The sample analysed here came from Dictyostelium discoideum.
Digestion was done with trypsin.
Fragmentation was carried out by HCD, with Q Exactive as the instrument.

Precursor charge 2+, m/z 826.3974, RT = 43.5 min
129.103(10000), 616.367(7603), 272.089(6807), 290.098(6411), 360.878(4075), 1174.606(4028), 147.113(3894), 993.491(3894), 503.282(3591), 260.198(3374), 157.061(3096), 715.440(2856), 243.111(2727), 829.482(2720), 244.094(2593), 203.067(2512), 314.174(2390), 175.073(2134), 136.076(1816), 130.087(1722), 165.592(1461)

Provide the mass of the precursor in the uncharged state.
1650.780 Da, from (m/z − 1.00728) × 2.

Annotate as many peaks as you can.
147.113 y1; 260.198 y2; 503.282 y4; 616.367 y5; 715.440 y6; 829.482 y7; 1174.606 y10; 175.073 b2; 290.098 b3; 129.103 y1-H2O; 130.087 y1-NH3; 157.061 b2-H2O; 272.089 b3-H2O; 203.067 int SD; 244.094 int NE

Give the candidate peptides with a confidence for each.
SSDSTDETNVLNEIK
Match confidence: 99%

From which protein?
OB fold-containing protein, nucleic acid binding (DDB_G0279755, Q54WC8), residues 266 to 280.

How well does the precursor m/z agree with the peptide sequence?
The computed m/z is 826.3865; the error is therefore +13.2 ppm.

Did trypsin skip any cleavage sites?
No site was missed.

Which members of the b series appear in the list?
b2 and b3.